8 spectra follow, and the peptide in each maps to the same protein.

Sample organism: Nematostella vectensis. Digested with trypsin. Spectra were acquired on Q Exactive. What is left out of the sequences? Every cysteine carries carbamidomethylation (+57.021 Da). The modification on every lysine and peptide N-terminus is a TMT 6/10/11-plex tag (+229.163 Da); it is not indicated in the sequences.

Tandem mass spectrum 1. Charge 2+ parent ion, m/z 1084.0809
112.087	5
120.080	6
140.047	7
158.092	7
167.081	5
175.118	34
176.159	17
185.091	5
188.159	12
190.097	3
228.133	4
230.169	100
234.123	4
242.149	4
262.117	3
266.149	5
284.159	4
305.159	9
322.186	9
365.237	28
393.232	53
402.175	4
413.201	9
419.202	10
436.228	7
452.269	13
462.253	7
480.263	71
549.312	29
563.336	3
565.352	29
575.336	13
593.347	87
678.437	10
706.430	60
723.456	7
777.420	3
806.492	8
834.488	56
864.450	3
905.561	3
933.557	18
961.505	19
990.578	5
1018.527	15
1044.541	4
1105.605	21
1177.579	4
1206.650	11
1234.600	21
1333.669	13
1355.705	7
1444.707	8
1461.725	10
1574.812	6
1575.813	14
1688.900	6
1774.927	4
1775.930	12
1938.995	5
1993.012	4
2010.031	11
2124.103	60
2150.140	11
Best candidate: YSLIQVGDTPSVELNFR
Confidence in the match: 99%
Peaks accounted for:
| m/z | ion |
|---|---|
| 112.087 | imm R-17 |
| 120.080 | imm F |
| 158.092 | y1-17 |
| 167.081 | internal PS-18 |
| 175.118 | y1 |
| 185.091 | internal PS |
| 228.133 | internal QV |
| 230.169 | whole tag |
| 234.123 | internal NF-28 |
| 242.149 | internal IQ |
| 262.117 | internal NF |
| 266.149 | internal PSV-18 |
| 284.159 | internal PSV |
| 305.159 | y2-17 |
| 322.186 | y2 |
| 365.237 | a1 |
| 393.232 | b1 |
| 413.201 | internal PSVE |
| 419.202 | y3-17 |
| 436.228 | y3 |
| 452.269 | a2 |
| 462.253 | b2-18 |
| 480.263 | b2 |
| 549.312 | y4 |
| 565.352 | a3 |
| 575.336 | b3-18 |
| 593.347 | b3 |
| 678.437 | a4 |
| 706.430 | b4 |
| 777.420 | y6 |
| 806.492 | a5 |
| 834.488 | b5 |
| 864.450 | y7 |
| 905.561 | a6 |
| 933.557 | b6 |
| 961.505 | y8 |
| 990.578 | b7 |
| 1044.541 | y9-18 |
| 1105.605 | b8 |
| 1177.579 | y10 |
| 1206.650 | b9 |
| 1234.600 | y11 |
| 1333.669 | y12 |
| 1444.707 | y13-17 |
| 1461.725 | y13 |
| 1574.812 | y14 |
| 1774.927 | y16 |

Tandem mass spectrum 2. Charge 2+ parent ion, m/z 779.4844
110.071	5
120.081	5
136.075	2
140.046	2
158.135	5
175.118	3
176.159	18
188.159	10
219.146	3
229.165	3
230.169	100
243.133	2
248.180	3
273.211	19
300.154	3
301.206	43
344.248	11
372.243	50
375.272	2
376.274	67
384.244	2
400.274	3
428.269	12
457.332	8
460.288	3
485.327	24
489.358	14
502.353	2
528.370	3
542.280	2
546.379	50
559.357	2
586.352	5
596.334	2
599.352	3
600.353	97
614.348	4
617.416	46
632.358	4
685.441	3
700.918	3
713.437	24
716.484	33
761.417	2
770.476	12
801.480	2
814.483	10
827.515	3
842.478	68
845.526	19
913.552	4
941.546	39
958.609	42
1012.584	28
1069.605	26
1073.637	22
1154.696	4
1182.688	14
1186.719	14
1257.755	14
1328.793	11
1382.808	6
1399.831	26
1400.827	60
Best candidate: AALDLEVAGIK
Confidence in the match: 99%
Peaks accounted for:
| m/z | ion |
|---|---|
| 230.169 | whole tag |
| 243.133 | internal LE |
| 273.211 | a1 |
| 300.154 | internal ALD |
| 301.206 | b1 |
| 344.248 | a2 |
| 372.243 | b2 |
| 376.274 | y1 |
| 457.332 | a3 |
| 485.327 | b3 |
| 489.358 | y2 |
| 528.370 | y3-18 |
| 546.379 | y3 |
| 600.353 | b4 |
| 617.416 | y4 |
| 685.441 | a5 |
| 713.437 | b5 |
| 716.484 | y5 |
| 770.476 | parent-18^2 |
| 814.483 | a6 |
| 827.515 | y6-18 |
| 842.478 | b6 |
| 845.526 | y6 |
| 913.552 | a7 |
| 941.546 | b7 |
| 958.609 | y7 |
| 1012.584 | b8 |
| 1069.605 | b9 |
| 1073.637 | y8 |
| 1154.696 | a10 |
| 1182.688 | b10 |
| 1186.719 | y9 |
| 1257.755 | y10 |

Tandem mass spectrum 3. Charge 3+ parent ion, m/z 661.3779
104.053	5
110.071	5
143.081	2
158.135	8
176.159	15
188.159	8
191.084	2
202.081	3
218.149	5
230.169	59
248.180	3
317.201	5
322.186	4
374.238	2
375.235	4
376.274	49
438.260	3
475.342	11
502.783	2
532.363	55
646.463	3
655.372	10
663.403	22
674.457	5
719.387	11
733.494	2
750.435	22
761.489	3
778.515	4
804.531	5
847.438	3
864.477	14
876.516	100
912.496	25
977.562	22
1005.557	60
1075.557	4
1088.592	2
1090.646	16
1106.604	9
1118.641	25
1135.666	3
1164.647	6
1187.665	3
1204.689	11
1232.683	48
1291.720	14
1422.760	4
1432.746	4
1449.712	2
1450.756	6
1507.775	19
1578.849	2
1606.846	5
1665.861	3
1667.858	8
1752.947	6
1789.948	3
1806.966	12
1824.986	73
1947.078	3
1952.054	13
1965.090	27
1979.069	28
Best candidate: SKSDELNSMGVK
Confidence in the match: 99%
Peaks accounted for:
| m/z | ion |
|---|---|
| 104.053 | imm M |
| 202.081 | internal NS |
| 230.169 | whole tag |
| 317.201 | b1 |
| 376.274 | y1 |
| 475.342 | y2 |
| 532.363 | y3 |
| 646.463 | a2 |
| 655.372 | parent-18^3 |
| 663.403 | y4 |
| 674.457 | b2 |
| 733.494 | a3 |
| 750.435 | y5 |
| 761.489 | b3 |
| 864.477 | y6 |
| 876.516 | b4 |
| 977.562 | y7 |
| 1005.557 | b5 |
| 1088.592 | y8-18 |
| 1090.646 | a6 |
| 1106.604 | y8 |
| 1118.641 | b6 |
| 1204.689 | a7 |
| 1232.683 | b7 |
| 1422.760 | a9 |
| 1432.746 | b9-18 |
| 1450.756 | b9 |
| 1507.775 | b10 |
| 1578.849 | a11 |
| 1606.846 | b11 |

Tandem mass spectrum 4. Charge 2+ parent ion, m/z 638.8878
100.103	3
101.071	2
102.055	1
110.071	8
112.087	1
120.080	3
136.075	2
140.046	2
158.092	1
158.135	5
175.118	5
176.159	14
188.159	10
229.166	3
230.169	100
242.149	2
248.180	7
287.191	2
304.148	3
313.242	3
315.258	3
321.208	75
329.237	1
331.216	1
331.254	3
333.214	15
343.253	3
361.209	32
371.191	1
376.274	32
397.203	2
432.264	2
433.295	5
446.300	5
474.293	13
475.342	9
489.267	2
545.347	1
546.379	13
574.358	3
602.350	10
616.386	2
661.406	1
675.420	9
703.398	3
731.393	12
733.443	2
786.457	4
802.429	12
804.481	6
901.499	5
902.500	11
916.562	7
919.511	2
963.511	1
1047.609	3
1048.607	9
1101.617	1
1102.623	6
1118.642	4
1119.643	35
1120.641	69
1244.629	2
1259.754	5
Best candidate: MLQEAVK
Confidence in the match: 99%
Peaks accounted for:
| m/z | ion |
|---|---|
| 101.071 | imm Q |
| 102.055 | imm E |
| 230.169 | whole tag |
| 333.214 | a1 |
| 361.209 | b1 |
| 371.191 | internal LQE |
| 376.274 | y1 |
| 446.300 | a2 |
| 474.293 | b2 |
| 475.342 | y2 |
| 546.379 | y3 |
| 574.358 | a3 |
| 602.350 | b3 |
| 675.420 | y4 |
| 703.398 | a4 |
| 731.393 | b4 |
| 786.457 | y5-17 |
| 802.429 | b5 |
| 901.499 | b6 |
| 916.562 | y6 |

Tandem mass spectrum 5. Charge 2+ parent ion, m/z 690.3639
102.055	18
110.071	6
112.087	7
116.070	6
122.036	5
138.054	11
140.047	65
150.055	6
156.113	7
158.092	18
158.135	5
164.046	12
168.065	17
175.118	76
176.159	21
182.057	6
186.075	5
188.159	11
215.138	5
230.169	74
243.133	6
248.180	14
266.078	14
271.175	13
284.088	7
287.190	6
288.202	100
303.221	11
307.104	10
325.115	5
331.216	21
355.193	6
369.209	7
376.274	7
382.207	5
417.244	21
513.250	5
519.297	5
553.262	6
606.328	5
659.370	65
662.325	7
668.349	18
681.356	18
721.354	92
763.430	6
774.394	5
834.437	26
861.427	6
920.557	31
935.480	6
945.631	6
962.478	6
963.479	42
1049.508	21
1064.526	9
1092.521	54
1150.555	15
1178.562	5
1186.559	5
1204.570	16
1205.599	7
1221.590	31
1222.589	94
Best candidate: TSTSDIEEIR
Confidence in the match: 99%
Peaks accounted for:
| m/z | ion |
|---|---|
| 102.055 | imm E |
| 112.087 | imm R-17 |
| 158.092 | y1-17 |
| 175.118 | y1 |
| 215.138 | internal IE-28 |
| 230.169 | whole tag |
| 243.133 | internal IE |
| 271.175 | y2-17 |
| 288.202 | y2 |
| 303.221 | a1 |
| 331.216 | b1 |
| 417.244 | y3 |
| 519.297 | b3 |
| 606.328 | b4 |
| 659.370 | y5 |
| 681.356 | parent-18^2 |
| 721.354 | b5 |
| 774.394 | y6 |
| 834.437 | b6 |
| 861.427 | y7 |
| 935.480 | a7 |
| 962.478 | y8 |
| 963.479 | b7 |
| 1049.508 | y9 |
| 1064.526 | a8 |
| 1092.521 | b8 |
| 1205.599 | b9 |

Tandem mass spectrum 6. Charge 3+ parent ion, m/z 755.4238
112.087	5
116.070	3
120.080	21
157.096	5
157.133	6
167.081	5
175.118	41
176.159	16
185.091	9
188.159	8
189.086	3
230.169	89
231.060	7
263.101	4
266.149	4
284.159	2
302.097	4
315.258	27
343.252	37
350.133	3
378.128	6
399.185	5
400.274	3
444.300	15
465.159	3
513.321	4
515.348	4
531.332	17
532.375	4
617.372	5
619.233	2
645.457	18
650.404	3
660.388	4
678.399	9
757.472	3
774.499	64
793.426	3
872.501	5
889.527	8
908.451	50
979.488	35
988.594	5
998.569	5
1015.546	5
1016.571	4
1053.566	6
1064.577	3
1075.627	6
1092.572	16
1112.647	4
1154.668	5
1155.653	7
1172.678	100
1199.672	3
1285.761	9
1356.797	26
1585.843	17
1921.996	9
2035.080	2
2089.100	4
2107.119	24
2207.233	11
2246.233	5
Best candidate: ITSFDDALPSVDELKR
Confidence in the match: 99%
Peaks accounted for:
| m/z | ion |
|---|---|
| 112.087 | imm R-17 |
| 120.080 | imm F |
| 157.096 | internal PS-28 |
| 167.081 | internal PS-18 |
| 175.118 | y1 |
| 185.091 | internal PS |
| 189.086 | internal TS |
| 230.169 | whole tag |
| 231.060 | internal DD |
| 263.101 | internal FD |
| 266.149 | internal PSV-18 |
| 284.159 | internal PSV |
| 302.097 | internal DDA |
| 315.258 | a1 |
| 343.252 | b1 |
| 350.133 | internal SFD |
| 378.128 | internal FDD |
| 399.185 | internal PSVD |
| 444.300 | b2 |
| 465.159 | internal SFDD |
| 513.321 | b3-18 |
| 515.348 | y2-17 |
| 531.332 | b3 |
| 532.375 | y2 |
| 645.457 | y3 |
| 650.404 | a4 |
| 660.388 | b4-18 |
| 678.399 | b4 |
| 757.472 | y4-17 |
| 774.499 | y4 |
| 793.426 | b5 |
| 872.501 | y5-17 |
| 889.527 | y5 |
| 908.451 | b6 |
| 979.488 | b7 |
| 988.594 | y6 |
| 1064.577 | a8 |
| 1075.627 | y7 |
| 1092.572 | b8 |
| 1154.668 | y8-18 |
| 1155.653 | y8-17 |
| 1172.678 | y8 |
| 1285.761 | y9 |
| 1356.797 | y10 |
| 1921.996 | y15 |

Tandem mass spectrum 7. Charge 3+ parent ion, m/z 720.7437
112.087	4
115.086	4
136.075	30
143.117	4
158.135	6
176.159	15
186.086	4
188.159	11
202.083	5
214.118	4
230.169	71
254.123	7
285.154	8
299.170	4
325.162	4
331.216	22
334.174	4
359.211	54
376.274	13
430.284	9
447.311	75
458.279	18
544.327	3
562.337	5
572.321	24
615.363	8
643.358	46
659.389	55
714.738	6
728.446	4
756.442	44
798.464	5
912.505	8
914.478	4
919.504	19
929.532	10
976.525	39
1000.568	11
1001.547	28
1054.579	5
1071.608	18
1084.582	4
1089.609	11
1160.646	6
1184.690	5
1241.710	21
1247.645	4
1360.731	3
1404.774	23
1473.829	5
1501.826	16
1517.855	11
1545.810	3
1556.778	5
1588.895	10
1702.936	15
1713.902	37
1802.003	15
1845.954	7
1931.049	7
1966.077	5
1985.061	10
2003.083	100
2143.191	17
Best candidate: EVNALYGIAAGGRPDAK
Confidence in the match: 99%
Peaks accounted for:
| m/z | ion |
|---|---|
| 112.087 | imm R-17 |
| 136.075 | imm Y |
| 186.086 | internal NA |
| 214.118 | internal VN |
| 230.169 | whole tag |
| 285.154 | internal VNA |
| 299.170 | internal NAL |
| 331.216 | a1 |
| 334.174 | internal LYG |
| 359.211 | b1 |
| 376.274 | y1 |
| 430.284 | a2 |
| 447.311 | y2 |
| 458.279 | b2 |
| 544.327 | a3 |
| 562.337 | y3 |
| 572.321 | b3 |
| 615.363 | a4 |
| 643.358 | b4 |
| 659.389 | y4 |
| 714.738 | parent-18^3 |
| 728.446 | a5 |
| 756.442 | b5 |
| 798.464 | y5-17 |
| 912.505 | y7-17 |
| 919.504 | b6 |
| 929.532 | y7 |
| 976.525 | b7 |
| 1000.568 | y8 |
| 1054.579 | y9-17 |
| 1071.608 | y9 |
| 1089.609 | b8 |
| 1160.646 | b9 |
| 1184.690 | y10 |
| 1241.710 | y11 |
| 1404.774 | y12 |
| 1473.829 | a13 |
| 1501.826 | b13 |
| 1517.855 | y13 |
| 1588.895 | y14 |
| 1702.936 | y15 |
| 1713.902 | b15 |
| 1802.003 | y16 |

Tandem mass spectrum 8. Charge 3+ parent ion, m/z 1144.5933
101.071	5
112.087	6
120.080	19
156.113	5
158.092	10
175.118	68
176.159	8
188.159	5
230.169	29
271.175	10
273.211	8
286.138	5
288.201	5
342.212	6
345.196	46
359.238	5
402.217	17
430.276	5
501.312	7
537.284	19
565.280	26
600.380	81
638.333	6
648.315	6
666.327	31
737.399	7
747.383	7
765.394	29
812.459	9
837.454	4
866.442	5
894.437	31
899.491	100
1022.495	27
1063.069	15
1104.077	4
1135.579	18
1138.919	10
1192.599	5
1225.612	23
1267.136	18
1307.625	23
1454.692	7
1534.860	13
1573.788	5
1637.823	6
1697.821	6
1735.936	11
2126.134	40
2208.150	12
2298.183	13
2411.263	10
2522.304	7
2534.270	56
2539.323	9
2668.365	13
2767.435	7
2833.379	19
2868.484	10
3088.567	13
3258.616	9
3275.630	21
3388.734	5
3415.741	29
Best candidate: DGYTVEQLGDFIELLQRPNDSPDVAAALR
Confidence in the match: 99%
Peaks accounted for:
| m/z | ion |
|---|---|
| 101.071 | imm Q |
| 112.087 | imm R-17 |
| 120.080 | imm F |
| 158.092 | y1-17 |
| 175.118 | y1 |
| 230.169 | whole tag |
| 271.175 | y2-17 |
| 286.138 | internal LGD |
| 288.201 | y2 |
| 342.212 | y3-17 |
| 345.196 | b1 |
| 359.238 | y3 |
| 402.217 | b2 |
| 430.276 | y4 |
| 501.312 | y5 |
| 537.284 | a3 |
| 565.280 | b3 |
| 600.380 | y6 |
| 638.333 | a4 |
| 648.315 | b4-18 |
| 666.327 | b4 |
| 737.399 | a5 |
| 747.383 | b5-18 |
| 765.394 | b5 |
| 812.459 | y8 |
| 866.442 | a6 |
| 894.437 | b6 |
| 899.491 | y9 |
| 1022.495 | b7 |
| 1063.069 | y19^2 |
| 1104.077 | b17^2 |
| 1135.579 | b8 |
| 1138.919 | parent-17^3 |
| 1192.599 | b9 |
| 1225.612 | y12 |
| 1267.136 | b20^2 |
| 1307.625 | b10 |
| 1454.692 | b11 |
| 1735.936 | y16 |

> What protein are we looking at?
VWFA domain-containing protein (NEMVEDRAFT_v1g207953, A7S7E3).